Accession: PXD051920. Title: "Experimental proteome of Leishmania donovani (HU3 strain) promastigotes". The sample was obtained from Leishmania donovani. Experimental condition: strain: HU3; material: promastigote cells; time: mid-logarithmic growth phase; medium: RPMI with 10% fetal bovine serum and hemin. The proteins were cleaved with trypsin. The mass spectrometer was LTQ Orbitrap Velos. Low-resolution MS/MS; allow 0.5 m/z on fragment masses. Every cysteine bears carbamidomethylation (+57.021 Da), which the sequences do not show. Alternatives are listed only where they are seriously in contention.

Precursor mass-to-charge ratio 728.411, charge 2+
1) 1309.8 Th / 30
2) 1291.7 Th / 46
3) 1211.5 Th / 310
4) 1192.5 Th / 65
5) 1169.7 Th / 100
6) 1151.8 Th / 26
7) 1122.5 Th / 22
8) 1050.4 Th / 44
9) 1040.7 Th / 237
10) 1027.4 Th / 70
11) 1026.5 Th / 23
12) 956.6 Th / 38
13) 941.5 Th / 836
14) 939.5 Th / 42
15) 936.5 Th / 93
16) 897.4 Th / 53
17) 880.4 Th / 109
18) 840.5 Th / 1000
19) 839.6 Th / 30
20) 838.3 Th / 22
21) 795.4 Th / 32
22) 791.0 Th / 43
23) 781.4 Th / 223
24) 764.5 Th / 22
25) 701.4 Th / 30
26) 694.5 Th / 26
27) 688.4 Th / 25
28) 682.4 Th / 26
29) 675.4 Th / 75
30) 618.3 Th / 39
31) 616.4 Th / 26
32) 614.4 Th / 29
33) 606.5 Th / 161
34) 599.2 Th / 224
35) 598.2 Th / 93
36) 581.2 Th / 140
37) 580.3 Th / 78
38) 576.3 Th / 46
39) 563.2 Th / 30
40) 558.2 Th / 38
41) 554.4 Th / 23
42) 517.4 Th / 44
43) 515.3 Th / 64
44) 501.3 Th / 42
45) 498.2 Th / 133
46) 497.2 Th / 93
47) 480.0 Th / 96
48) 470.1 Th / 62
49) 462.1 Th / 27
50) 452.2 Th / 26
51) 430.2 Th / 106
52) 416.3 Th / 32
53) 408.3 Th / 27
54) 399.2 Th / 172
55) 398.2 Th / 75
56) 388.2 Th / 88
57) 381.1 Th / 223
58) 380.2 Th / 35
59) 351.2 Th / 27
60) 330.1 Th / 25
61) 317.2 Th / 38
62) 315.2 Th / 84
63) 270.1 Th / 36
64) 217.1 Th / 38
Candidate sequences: {"QGTEVTPELLAAVK": "very high"}
Modifications: none
Formula: C64H110N16O22
Backbone bonds with an ion: 8 of 13
Observed mass: 1454.807 Da
Fragment ions:
1) 1309.8 Th / 30 <?>
2) 1291.7 Th / 46 <b13-H2O>
3) 1211.5 Th / 310 <?>
4) 1192.5 Th / 65 <b12-H2O>
5) 1169.7 Th / 100 <y11>
6) 1151.8 Th / 26 <?>
7) 1122.5 Th / 22 <b11-NH3>
8) 1050.4 Th / 44 <?>
9) 1040.7 Th / 237 <y10>
10) 1027.4 Th / 70 <?>
11) 1026.5 Th / 23 <?>
12) 956.6 Th / 38 <?>
13) 941.5 Th / 836 <y9>
14) 939.5 Th / 42 <?>
15) 936.5 Th / 93 <?>
16) 897.4 Th / 53 <?>
17) 880.4 Th / 109 <?>
18) 840.5 Th / 1000 <y8>
19) 839.6 Th / 30 <?>
20) 838.3 Th / 22 <?>
21) 795.4 Th / 32 <?>
22) 791.0 Th / 43 <?>
23) 781.4 Th / 223 <?>
24) 764.5 Th / 22 <?>
25) 701.4 Th / 30 <?>
26) 694.5 Th / 26 <?>
27) 688.4 Th / 25 <?>
28) 682.4 Th / 26 <?>
29) 675.4 Th / 75 <?>
30) 618.3 Th / 39 <?>
31) 616.4 Th / 26 <b6>
32) 614.4 Th / 29 <y6>
33) 606.5 Th / 161 <?>
34) 599.2 Th / 224 <b6-NH3>
35) 598.2 Th / 93 <b6-H2O>
36) 581.2 Th / 140 <?>
37) 580.3 Th / 78 <?>
38) 576.3 Th / 46 <?>
39) 563.2 Th / 30 <?>
40) 558.2 Th / 38 <?>
41) 554.4 Th / 23 <?>
42) 517.4 Th / 44 <?>
43) 515.3 Th / 64 <b5>
44) 501.3 Th / 42 <y5>
45) 498.2 Th / 133 <b5-NH3>
46) 497.2 Th / 93 <b5-H2O>
47) 480.0 Th / 96 <?>
48) 470.1 Th / 62 <?>
49) 462.1 Th / 27 <?>
50) 452.2 Th / 26 <?>
51) 430.2 Th / 106 <?>
52) 416.3 Th / 32 <?>
53) 408.3 Th / 27 <?>
54) 399.2 Th / 172 <b4-NH3>
55) 398.2 Th / 75 <b4-H2O>
56) 388.2 Th / 88 <y4>
57) 381.1 Th / 223 <?>
58) 380.2 Th / 35 <?>
59) 351.2 Th / 27 <?>
60) 330.1 Th / 25 <?>
61) 317.2 Th / 38 <y3>
62) 315.2 Th / 84 <?>
63) 270.1 Th / 36 <b3-NH3>
64) 217.1 Th / 38 <?>